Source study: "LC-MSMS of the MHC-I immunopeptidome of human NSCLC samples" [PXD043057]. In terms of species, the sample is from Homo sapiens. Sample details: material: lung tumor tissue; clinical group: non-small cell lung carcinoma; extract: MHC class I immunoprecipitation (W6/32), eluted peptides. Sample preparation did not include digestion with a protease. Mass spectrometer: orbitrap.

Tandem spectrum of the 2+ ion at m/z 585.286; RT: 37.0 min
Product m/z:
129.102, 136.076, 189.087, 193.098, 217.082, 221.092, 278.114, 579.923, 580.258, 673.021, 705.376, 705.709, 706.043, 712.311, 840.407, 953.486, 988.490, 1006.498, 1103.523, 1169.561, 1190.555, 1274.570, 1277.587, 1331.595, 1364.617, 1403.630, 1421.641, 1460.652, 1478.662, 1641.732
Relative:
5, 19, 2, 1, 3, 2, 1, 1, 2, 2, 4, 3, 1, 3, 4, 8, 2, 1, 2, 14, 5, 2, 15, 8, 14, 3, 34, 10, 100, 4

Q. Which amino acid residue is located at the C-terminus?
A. Tyrosine, written Y.

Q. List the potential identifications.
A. SELKNRMEY - almost certain, 98%

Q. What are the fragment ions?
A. Y immonium 136.076, a2 189.087, b2 217.082, y4-H2O 580.258, y5 712.311, y6 840.407, y7 953.486, b8 988.490, parent 1169.561

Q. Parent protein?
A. Serine/threonine-protein kinase PLK2 (PLK2, Q9NYY3), residues 667 to 675.

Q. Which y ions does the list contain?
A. y5, y6 and y7.

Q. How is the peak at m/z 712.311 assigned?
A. The peak at m/z 712.311 belongs to y5, i.e. the last 5 residues (NRMEY), charge 1+.